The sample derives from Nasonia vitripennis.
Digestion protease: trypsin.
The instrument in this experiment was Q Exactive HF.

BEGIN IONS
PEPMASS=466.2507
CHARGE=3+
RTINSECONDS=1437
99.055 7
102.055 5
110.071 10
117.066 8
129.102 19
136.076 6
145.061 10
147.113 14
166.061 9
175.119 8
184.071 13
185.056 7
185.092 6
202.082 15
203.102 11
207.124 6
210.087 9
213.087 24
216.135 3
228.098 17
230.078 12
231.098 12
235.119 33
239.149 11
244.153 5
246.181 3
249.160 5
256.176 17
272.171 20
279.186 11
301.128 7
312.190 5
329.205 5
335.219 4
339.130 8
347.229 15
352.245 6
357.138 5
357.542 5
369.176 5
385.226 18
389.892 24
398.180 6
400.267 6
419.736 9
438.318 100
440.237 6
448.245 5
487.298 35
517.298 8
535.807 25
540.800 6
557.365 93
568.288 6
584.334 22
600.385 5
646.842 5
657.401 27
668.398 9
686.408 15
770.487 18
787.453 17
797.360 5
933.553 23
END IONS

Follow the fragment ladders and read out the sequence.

Neutral mass 1395.730 Da (precursor m/z 466.2507, 3+).

y ions: C-terminus first, starting mass water plus a proton (19.018):
y1 175.119: +156.101 = R
y2 272.171: +97.052 = P
y3 400.267: +128.096 = K
y4 487.298: +87.031 = S
y5 600.385: +113.087 = L/I
y6 657.401: +57.016 = G
y7 770.487: +113.086 = L/I
y8 933.553: +163.066 = Y
Delta mass, final y ion to intact peptide (MH+): 463.18 = a stretch that the mass alone does not identify

b ions read from the N-terminal end; the starting point is a proton (1.007):
b2 230.078: +229.071 = a gap that could be D + N
b ion 797.360: +567.282 = a stretch that the mass alone does not identify

Given the precursor mass, the b ion at 230.078 and the y ion at 933.553 break bonds that are 234.11 apart: a gap that could be A + Y, or F + S, or H + P

So far the sequence reads (229.071 Da)(234.11 Da)YLGLSKPR, with masses in place of the unread parts. L stands for leucine or isoleucine, which have the same mass.

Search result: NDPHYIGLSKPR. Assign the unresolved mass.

ND weighs 229.070, for the gap of 229.071.
PH weighs 234.112, for the gap of 234.11.
Total: 1395.726 Da calculated, 1395.730 Da from the precursor.

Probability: 0.99
Peak labels:
| m/z | ion |
|---|---|
| 175.119 | y_1 |
| 272.171 | y_2 |
| 400.267 | y_3 |
| 487.298 | y_4 |
| 244.153 | y_4^2 |
| 600.385 | y_5 |
| 657.401 | y_6 |
| 329.205 | y_6^2 |
| 770.487 | y_7 |
| 933.553 | y_8 |
| 535.807 | y_9^2 |
| 357.542 | y_9^3 |
| 584.334 | y_10^2 |
| 389.892 | y_10^3 |
| 230.078 | b_2 |
| 797.360 | b_7 |
| 202.082 | a_2 |
| 398.180 | internal-PHY |
| 568.288 | internal-PHYIG |
| 110.071 | imm. H |
| 136.076 | imm. Y |